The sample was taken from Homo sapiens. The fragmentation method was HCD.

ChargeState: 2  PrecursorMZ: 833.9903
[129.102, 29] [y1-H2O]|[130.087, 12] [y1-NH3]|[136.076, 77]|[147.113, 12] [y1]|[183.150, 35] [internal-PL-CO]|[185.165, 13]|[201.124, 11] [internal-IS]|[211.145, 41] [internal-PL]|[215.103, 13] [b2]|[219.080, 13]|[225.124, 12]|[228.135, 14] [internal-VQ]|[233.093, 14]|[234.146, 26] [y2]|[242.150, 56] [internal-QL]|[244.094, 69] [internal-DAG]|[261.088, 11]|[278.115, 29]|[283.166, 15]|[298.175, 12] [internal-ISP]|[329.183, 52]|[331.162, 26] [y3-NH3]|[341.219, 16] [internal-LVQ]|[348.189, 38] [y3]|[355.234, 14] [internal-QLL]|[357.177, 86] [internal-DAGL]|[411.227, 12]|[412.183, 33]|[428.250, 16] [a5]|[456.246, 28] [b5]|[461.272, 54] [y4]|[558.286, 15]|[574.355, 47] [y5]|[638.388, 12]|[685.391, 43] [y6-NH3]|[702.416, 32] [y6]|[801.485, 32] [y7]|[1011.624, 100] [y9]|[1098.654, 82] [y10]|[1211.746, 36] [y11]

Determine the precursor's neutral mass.
With 1.00728 as the proton mass, (m/z − 1.00728) × 2 = 1665.966 Da.

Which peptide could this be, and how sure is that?
VDAGLISPLVQLLNSK
Match probability: 0.99

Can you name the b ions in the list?
b2 and b5.

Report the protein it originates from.
Rap1 GTPase-GDP dissociation stimulator 1 (RAP1GDS1, P52306), residues 86 to 101.